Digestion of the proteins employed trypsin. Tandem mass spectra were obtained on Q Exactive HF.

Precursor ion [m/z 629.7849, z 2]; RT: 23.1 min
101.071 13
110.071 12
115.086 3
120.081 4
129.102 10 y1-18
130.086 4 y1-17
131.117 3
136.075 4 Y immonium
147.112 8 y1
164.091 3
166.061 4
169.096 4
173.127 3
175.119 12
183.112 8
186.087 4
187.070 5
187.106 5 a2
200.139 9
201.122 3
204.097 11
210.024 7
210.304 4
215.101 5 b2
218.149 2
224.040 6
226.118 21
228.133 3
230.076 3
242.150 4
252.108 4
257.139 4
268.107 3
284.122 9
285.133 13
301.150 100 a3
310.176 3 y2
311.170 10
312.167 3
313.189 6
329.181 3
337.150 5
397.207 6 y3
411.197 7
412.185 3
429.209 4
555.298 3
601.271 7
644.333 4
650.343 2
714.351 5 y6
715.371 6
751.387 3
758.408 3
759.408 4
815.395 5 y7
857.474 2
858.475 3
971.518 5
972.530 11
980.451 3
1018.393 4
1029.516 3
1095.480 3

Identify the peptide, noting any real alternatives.
#1 VDNDTGM(+15.99)ISYK, probability 99%

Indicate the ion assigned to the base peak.
m/z 301.150 represents a3, namely the first 3 residues (VDN), charge 1+, minus CO.